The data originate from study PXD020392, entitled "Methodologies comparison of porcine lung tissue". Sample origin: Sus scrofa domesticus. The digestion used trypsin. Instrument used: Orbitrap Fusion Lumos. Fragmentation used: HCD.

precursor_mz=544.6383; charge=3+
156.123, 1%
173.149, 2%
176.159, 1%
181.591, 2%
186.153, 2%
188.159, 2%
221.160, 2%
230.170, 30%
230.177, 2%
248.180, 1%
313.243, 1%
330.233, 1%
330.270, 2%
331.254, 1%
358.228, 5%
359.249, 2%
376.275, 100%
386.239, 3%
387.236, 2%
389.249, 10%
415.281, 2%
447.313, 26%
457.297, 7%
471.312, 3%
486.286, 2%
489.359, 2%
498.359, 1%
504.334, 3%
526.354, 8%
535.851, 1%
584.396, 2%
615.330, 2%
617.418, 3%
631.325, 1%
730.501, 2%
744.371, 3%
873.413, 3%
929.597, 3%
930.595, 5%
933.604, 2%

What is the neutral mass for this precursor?
In daltons, 1630.893, from (m/z − 1.00728) × 3.

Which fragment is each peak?
230.170 intact tag; 330.233 a1; 358.228 b1; 359.249 y1-NH3; 376.275 y1; 486.286 b2; 489.359 y2; 615.330 b3; 617.418 y3; 744.371 b4; 873.413 b5

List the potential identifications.
[TMT6plex]-QQEEEAAQLK[TMT6plex]
Reliability: secure, 99%

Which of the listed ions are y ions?
y1, y2 and y3.

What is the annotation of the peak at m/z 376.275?
Identity of m/z 376.275: y1 - the last residue (K), charge 1+.